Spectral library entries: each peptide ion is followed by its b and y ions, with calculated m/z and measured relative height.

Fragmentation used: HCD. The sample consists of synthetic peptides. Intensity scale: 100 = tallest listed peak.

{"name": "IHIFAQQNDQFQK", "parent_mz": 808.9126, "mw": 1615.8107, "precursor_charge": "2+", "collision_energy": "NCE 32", "mz": [147.1128, 251.1503, 275.1714, 364.2343, 422.2398, 511.3027, 534.2671, 550.2984, 582.3398, 665.3253, 710.3984, 752.3706, 779.3682, 838.4570, 907.4268, 1035.4854, 1067.5269, 1106.5225, 1195.5854, 1253.5909, 1366.6750], "rel": [4, 100, 4, 42, 6, 4, 2, 7, 5, 4, 3, 5, 6, 1, 4, 3, 1, 8, 2, 16, 11], "ion": ["y1", "b2", "y2", "b3", "y3", "b4", "b9^2", "y4", "b5", "y5", "b6", "y12^2", "y6", "b7", "y7", "y8", "b9", "y9", "b10", "y10", "y11"]}

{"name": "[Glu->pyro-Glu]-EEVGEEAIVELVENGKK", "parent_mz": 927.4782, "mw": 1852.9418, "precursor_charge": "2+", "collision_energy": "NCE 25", "mz": [147.1128, 275.2078, 332.2292, 340.1503, 397.1718, 446.2722, 526.2144, 575.3148, 655.2570, 664.8746, 674.3832, 726.2941, 757.9067, 787.4672, 807.4409, 839.3781, 916.5098, 938.4465, 1015.5782, 1067.4891, 1128.6624, 1180.5732, 1199.6995, 1279.6416, 1328.7421], "rel": [20, 6, 24, 16, 25, 8, 39, 12, 48, 14, 13, 100, 23, 15, 9, 55, 33, 29, 58, 18, 22, 11, 17, 9, 9], "ion": ["y1", "y2", "y3", "b3", "b4", "y4", "b5", "y5", "b6", "y12^2", "y6", "b7", "y14^2", "y7", "y15^2", "b8", "y8", "b9", "y9", "b10", "y10", "b11", "y11", "b12", "y12"]}

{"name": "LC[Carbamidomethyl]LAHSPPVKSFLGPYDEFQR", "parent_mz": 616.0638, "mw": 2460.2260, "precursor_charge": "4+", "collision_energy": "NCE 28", "mz": [175.1190, 225.6266, 274.1220, 290.1479, 298.1547, 303.1775, 341.6707, 347.6614, 387.2061, 390.1971, 438.7234, 450.2459, 458.2432, 477.7194, 503.2745, 506.2302, 535.6254, 552.3051, 562.7722, 579.2885, 593.9737, 595.3021, 595.8212, 628.3222, 668.6707, 669.3553, 682.3341, 692.3497, 694.3155, 725.8974, 730.0444, 743.8699, 754.4081, 779.3868, 783.3879, 793.4041, 841.9305, 857.3788, 876.4396, 884.4662, 890.4568, 933.9729, 941.9797, 954.4316, 975.5081, 1002.5023, 1006.5009, 1011.4531, 1103.6030, 1124.5371, 1271.6055, 1358.6376], "rel": [11, 3, 30, 2, 7, 14, 11, 2, 7, 2, 3, 45, 4, 58, 3, 14, 7, 1, 1, 49, 13, 10, 4, 4, 5, 10, 30, 2, 100, 7, 10, 4, 68, 3, 17, 2, 9, 44, 2, 3, 23, 6, 6, 15, 14, 2, 3, 20, 2, 4, 1, 2], "ion": ["y1", "y3^2", "b2", "y4^2", "b5^2", "y2", "b6^2", "y5^2", "b3", "b7^2", "b8^2", "y3", "b4", "y7^2", "b14^3", "y8^2", "b15^3", "b10^2", "y9^2", "y4", "y15^3", "b5", "b11^2", "b17^3", "y17^3", "b12^2", "b6", "y18^3", "y5", "b13^2", "y19^3", "y12^2", "b14^2", "b7", "y20^3", "y13^2", "y14^2", "y6", "b8", "b16^2", "y15^2", "y16^2", "b17^2", "y7", "b9", "y17^2", "b18^2", "y8", "b10", "y9", "y10", "y11"]}

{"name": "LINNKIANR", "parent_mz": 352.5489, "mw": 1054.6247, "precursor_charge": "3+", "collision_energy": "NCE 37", "mz": [175.1190, 227.1754, 289.1619, 301.1927, 358.2141, 360.1990, 415.2356, 455.2613, 473.2831, 583.3562, 601.3780, 715.4210, 829.4639], "rel": [36, 3, 11, 4, 4, 100, 4, 2, 99, 2, 35, 21, 11], "ion": ["y1", "b2", "y2", "y5^2", "y6^2", "y3", "y7^2", "b4", "y4", "b5", "y5", "y6", "y7"]}

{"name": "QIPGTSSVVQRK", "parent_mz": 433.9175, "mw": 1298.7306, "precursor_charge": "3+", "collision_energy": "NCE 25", "mz": [242.1499, 265.6741, 402.2403, 431.2725, 452.7642, 481.2749, 529.8013, 530.3409, 629.4093, 716.4413, 803.4734, 961.5425], "rel": [6, 1, 1, 4, 2, 7, 100, 5, 2, 2, 2, 1], "ion": ["b2", "y4^2", "y7^2", "y3", "y8^2", "y9^2", "y10^2", "y4", "y5", "y6", "y7", "y9"]}

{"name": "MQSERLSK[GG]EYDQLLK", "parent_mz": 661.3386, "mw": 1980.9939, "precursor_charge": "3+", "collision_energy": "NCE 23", "mz": [147.1128, 260.1064, 260.1969, 373.2809, 501.3395, 537.7717, 575.8088, 602.2930, 616.3665, 619.3248, 683.8246, 741.3381, 745.3661, 753.9174, 779.4298, 805.3674, 818.4387, 832.3982, 861.9547, 908.4724, 918.4515, 925.9839, 1150.6102], "rel": [4, 22, 2, 1, 2, 6, 2, 6, 3, 3, 3, 3, 2, 2, 9, 2, 6, 2, 100, 7, 6, 21, 2], "ion": ["y1", "b2", "y2", "y3", "y4", "b8^2", "y8^2", "b9^2", "y5", "y9^2", "b10^2", "b11^2", "b6", "y11^2", "y6", "b12^2", "y12^2", "b7", "y13^2", "y7", "b14^2", "y14^2", "y8"]}

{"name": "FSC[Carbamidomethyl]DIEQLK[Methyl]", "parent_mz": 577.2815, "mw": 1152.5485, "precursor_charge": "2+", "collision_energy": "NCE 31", "mz": [161.1284, 235.1077, 274.2125, 395.1384, 402.2711, 460.2313, 503.7473, 510.1653, 531.3137, 644.3978, 759.4247, 919.4553, 1006.4874], "rel": [13, 26, 12, 1, 20, 31, 10, 7, 46, 47, 84, 100, 74], "ion": ["y1", "b2", "y2", "b3", "y3", "y7^2", "y8^2", "b4", "y4", "y5", "y6", "y7", "y8"]}

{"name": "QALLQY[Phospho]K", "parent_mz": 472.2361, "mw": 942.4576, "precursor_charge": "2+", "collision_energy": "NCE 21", "mz": [147.1128, 200.1030, 313.1870, 316.1462, 372.6882, 390.1425, 408.2068, 426.2711, 518.2010, 631.2851, 744.3691, 815.4063], "rel": [5, 18, 14, 10, 36, 31, 2, 4, 100, 80, 42, 8], "ion": ["y1", "b2", "b3", "y4^2", "y5^2", "y2", "y6^2", "b4", "y3", "y4", "y5", "y6"]}

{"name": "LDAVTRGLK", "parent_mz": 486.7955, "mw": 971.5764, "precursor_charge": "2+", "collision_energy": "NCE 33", "mz": [147.1128, 229.1183, 260.1969, 300.1554, 317.2183, 337.2214, 372.7400, 430.2534, 473.3195, 574.3671, 656.3726, 673.4355, 713.3940, 744.4727, 826.4781, 859.4996], "rel": [51, 61, 11, 25, 6, 6, 49, 24, 7, 61, 4, 40, 14, 99, 16, 100], "ion": ["y1", "b2", "y2", "b3", "y3", "y6^2", "y7^2", "y8^2", "y4", "y5", "b6", "y6", "b7", "y7", "b8", "y8"]}